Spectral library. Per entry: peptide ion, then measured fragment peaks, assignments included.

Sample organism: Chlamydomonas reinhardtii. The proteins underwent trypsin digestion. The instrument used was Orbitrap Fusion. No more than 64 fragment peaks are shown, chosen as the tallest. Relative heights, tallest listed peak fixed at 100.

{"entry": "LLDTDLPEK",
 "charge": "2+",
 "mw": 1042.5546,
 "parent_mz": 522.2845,
 "mz": [86.092, 86.097, 91.058, 123.080, 147.112, 167.055, 199.180, 201.123, 223.063, 227.102, 227.175, 299.060, 300.062, 301.057, 302.059, 314.097, 332.109, 346.975, 373.208, 445.190, 486.291, 513.280, 601.318, 702.358, 817.391, 930.479],
 "height": [4, 100, 2, 3, 3, 4, 43, 2, 3, 9, 8, 5, 10, 11, 11, 2, 5, 4, 45, 3, 11, 4, 3, 9, 28, 4],
 "ann": ["", "Imm-L/I", "", "", "y1", "", "a2", "", "", "int. PE", "b2", "", "", "", "", "int. DTD-18", "int. DTD", "", "y3", "int. LDTD", "y4", "prec-18(2+)", "y5", "y6", "y7", "y8"]}
Probability: 0.99

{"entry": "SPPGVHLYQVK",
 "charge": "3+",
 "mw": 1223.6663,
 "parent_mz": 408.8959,
 "mz": [110.071, 120.081, 129.102, 130.086, 143.118, 147.113, 149.023, 155.081, 157.097, 159.092, 175.119, 185.092, 185.128, 185.165, 197.128, 210.991, 213.160, 229.001, 246.181, 247.012, 254.150, 271.027, 289.038, 294.156, 310.706, 337.639, 349.074, 363.213, 379.885, 391.209, 394.226, 398.210, 399.802, 405.213, 423.476, 432.258, 438.096, 472.271, 504.293, 520.798, 531.325, 537.303, 552.266, 603.335, 641.339, 647.380, 650.387, 667.356, 702.403, 717.425, 787.445, 795.415, 802.016, 812.203, 882.217, 964.053, 992.855, 993.066, 999.171, 1015.466, 1041.667, 1087.639, 1169.529, 1229.091],
 "height": [12, 4, 13, 12, 7, 10, 8, 10, 39, 8, 4, 12, 4, 18, 4, 11, 5, 100, 8, 6, 4, 91, 5, 6, 4, 5, 13, 5, 12, 5, 14, 5, 4, 5, 4, 4, 4, 7, 6, 49, 6, 11, 5, 13, 4, 4, 17, 6, 8, 6, 8, 5, 4, 5, 4, 4, 4, 4, 5, 4, 4, 4, 4, 4],
 "ann": ["Imm-H", "", "y1-18", "y1-17", "", "y1", "", "", "a2", "", "", "b2", "", "", "", "", "", "", "y2", "", "a3", "", "", "int. GVH", "", "", "", "", "y10(3+)", "int. PGVH", "y6(2+)", "", "", "int. LYQ", "", "", "", "y8(2+)", "int. PGVHL", "y9(2+)", "", "y4", "", "", "", "", "y5", "int. PGVHLY", "", "", "y6", "", "", "", "", "", "", "", "", "", "", "", "", ""]}
Probability: 0.99

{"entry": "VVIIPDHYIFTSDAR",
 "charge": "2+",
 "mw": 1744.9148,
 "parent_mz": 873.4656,
 "mz": [171.149, 199.144, 199.180, 246.156, 259.579, 275.632, 281.904, 284.670, 312.228, 328.616, 329.123, 334.845, 385.570, 397.317, 426.177, 495.197, 495.764, 499.231, 508.913, 513.208, 513.898, 530.738, 532.168, 535.288, 612.785, 616.983, 626.293, 661.312, 681.822, 696.329, 717.852, 749.283, 774.396, 774.896, 781.227, 809.415, 818.899, 860.707, 917.947, 972.475, 980.064, 1045.055, 1046.192, 1076.477, 1109.536, 1118.947, 1261.620, 1262.017, 1277.581, 1290.270, 1321.615, 1340.322, 1351.273, 1362.636, 1388.224, 1397.229, 1403.083, 1448.426, 1499.844, 1545.033, 1568.799, 1570.147, 1626.738, 1659.711],
 "height": [27, 47, 8, 45, 7, 7, 7, 7, 58, 7, 9, 7, 9, 7, 7, 7, 7, 7, 8, 8, 7, 8, 8, 7, 7, 8, 7, 69, 8, 8, 21, 7, 7, 8, 7, 14, 7, 7, 8, 9, 7, 7, 7, 8, 19, 7, 9, 7, 7, 8, 100, 7, 7, 9, 8, 9, 8, 7, 7, 7, 8, 8, 8, 7],
 "ann": ["a2", "b2", "", "y2", "", "", "", "", "b3", "", "", "", "", "", "", "", "", "", "", "int. PDHY", "", "", "", "", "y10(2+)", "", "int. PDHYI", "y11(2+)", "", "y6", "y12(2+)", "", "y13(2+)", "y13(2+) isotope", "", "y7", "", "", "", "y8", "", "", "", "", "y9", "", "", "", "", "", "y11", "", "", "", "", "", "", "", "", "", "", "", "", ""]}
Probability: 0.99